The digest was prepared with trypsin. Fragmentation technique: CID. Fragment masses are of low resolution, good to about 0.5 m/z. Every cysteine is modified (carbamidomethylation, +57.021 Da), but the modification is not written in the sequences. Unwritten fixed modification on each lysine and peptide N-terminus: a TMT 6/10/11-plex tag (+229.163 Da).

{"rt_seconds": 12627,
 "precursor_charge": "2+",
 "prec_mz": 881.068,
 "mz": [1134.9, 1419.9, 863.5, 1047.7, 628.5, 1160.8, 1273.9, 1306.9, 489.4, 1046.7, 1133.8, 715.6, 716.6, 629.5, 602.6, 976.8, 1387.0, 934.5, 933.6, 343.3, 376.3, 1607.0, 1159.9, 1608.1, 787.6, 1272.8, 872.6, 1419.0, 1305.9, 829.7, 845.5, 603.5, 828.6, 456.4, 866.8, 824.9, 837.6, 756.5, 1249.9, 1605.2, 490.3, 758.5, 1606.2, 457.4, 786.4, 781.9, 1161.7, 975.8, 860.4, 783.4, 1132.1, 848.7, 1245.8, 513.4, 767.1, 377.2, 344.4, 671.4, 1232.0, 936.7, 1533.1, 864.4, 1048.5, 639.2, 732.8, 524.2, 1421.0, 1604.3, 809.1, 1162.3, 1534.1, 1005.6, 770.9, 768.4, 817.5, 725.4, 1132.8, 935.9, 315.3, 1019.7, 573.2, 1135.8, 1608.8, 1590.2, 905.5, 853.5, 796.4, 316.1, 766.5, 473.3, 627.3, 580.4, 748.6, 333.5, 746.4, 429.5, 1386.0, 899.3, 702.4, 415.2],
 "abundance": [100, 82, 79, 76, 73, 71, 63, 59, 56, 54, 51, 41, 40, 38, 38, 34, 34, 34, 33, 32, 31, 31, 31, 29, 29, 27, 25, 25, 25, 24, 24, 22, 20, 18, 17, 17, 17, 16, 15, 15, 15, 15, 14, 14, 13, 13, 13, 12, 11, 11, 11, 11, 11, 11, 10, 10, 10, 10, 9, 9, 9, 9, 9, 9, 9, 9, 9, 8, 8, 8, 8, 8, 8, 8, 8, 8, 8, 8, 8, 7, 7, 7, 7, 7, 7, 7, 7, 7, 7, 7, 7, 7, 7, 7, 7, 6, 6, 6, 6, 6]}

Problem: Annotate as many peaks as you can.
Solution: 376.3 [y1], 489.4 [y2], 602.6 [y3], 828.6 [y5], 975.8 [y6], 1046.7 [y7], 524.2 [y7++], 1133.8 [y8], 1305.9 [y10], 1419.0 [y11], 343.3 [b1], 456.4 [b2], 513.4 [b3], 628.5 [b4], 786.4 [b6], 933.6 [b7], 1159.9 [b9], 1272.8 [b10], 1386.0 [b11], 768.4 [b6-H2O], 315.3 [a1], 715.6 [b5 or y4], 377.2 [y1 13C], 490.3 [y2 13C], 629.5 [b4 13C]

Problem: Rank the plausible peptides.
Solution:
* IIGDSAFLLILK: confident, 99%

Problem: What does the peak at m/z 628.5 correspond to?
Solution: m/z 628.5 is assigned as b4, that is, the first 4 residues (IIGD), charge 1+.